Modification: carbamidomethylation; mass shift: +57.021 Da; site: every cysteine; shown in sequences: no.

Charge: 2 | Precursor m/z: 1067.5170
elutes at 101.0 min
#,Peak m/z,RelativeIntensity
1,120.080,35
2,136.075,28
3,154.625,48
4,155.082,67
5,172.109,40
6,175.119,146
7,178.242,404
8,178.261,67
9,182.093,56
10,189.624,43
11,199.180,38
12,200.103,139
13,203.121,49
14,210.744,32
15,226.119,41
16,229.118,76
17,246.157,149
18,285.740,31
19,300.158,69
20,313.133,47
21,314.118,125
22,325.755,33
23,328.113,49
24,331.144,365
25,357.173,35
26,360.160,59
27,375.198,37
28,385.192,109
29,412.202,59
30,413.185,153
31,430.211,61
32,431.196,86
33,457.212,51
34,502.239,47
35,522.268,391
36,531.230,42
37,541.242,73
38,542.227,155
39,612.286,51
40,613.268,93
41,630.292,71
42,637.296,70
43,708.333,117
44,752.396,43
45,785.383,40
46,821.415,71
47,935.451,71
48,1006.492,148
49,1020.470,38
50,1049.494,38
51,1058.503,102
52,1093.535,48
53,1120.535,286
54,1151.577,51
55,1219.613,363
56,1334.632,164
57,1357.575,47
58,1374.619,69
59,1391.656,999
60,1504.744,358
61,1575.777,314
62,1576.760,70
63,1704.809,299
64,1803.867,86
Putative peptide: QAMVEAIGDVNANIADFEAR (near certain)
Cleavages seen: 18 of 19
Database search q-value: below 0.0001
Protein: SLH domain-containing protein (Moth_0320, Q2RLN5)
Position in protein: 205-224
Peak identities:
y1 +R 175.119
y2 +A 246.157
y3 +E 375.198
y4 +F 522.268
y5 +D 637.296
y6 +A 708.333
y7 +I 821.415
y8 +N 935.451
y9 +A 1006.492
y10 +N 1120.535
y11 +V 1219.613
y12 +D 1334.632
y13 +G 1391.656
y14 +I 1504.744
y15 +A 1575.777
y16 +E 1704.809
y17 +V 1803.867
b2 +QA 200.103
b3 +M 331.144
b4 +V 430.211
b6 +EA 630.292
y13-NH3 1374.619
b2-H2O 182.093
b3-H2O 313.133
b3-NH3 314.118
b4-H2O 412.202
b4-NH3 413.185
b5-H2O 541.242
b5-NH3 542.227
b6-H2O 612.286
b6-NH3 613.268
a2 172.109
parent-H2O(2+) 1058.503
internal VE 229.118
internal VEA 300.158
internal MVE 360.160
internal AMVE 431.196
immonium F 120.080

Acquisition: The sample originates from Moorella thermoacetica ATCC 39073. Sample conditions: strain: ATCC 39073. The digestion used trypsin. Spectra were recorded on Orbitrap Fusion Lumos using HCD fragmentation.